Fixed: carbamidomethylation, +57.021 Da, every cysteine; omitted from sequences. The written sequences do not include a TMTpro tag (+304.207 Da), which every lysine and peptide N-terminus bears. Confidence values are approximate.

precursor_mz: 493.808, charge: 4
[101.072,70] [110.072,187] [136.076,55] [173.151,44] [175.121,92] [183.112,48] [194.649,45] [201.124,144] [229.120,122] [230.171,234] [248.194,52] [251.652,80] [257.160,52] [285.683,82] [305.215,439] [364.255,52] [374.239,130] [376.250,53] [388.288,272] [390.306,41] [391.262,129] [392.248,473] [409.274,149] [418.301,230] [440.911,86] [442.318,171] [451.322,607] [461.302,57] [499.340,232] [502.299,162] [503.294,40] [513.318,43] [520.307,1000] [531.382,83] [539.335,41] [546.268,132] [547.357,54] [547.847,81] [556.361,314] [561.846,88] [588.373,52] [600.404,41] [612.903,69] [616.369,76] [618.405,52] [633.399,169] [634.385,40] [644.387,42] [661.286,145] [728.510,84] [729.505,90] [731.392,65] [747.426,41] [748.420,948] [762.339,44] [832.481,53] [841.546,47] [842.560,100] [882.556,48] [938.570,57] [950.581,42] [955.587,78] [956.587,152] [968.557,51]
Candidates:
1. SQLDINNKK (0.99)
Modified residues: only the fixed ones; Molecular formula: C68[13C]21H153N17[15N]6O25; Calculated mass: 1971.1935 Da; Matched intensity: 58%; Cleavages seen: 8 of 8; Neutral mass: 1971.203 Da; Order taken from the database: none
Fragment ions:
m/z 101.07: imm Q
m/z 201.12: internal LD-CO
m/z 229.12: internal LD
m/z 305.22: whole tag
m/z 364.26: a1
m/z 392.25: b1
m/z 442.32: y2++
m/z 451.32: y1
m/z 499.34: y3++
m/z 502.30: b2-H2O
m/z 520.31: b2
m/z 547.36: internal NK
m/z 547.85: y4-NH3++
m/z 556.36: y4++
m/z 612.90: y5++
m/z 616.37: b3-NH3
m/z 633.40: b3
m/z 731.39: b4-NH3
m/z 748.42: b4

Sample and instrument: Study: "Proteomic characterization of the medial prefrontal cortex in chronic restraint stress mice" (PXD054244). The specimen is from Mus musculus. Sample details: material: medial prefrontal cortex. Proteins were digested with trypsin. The mass spectrometer used for acquisition was Orbitrap Fusion Lumos.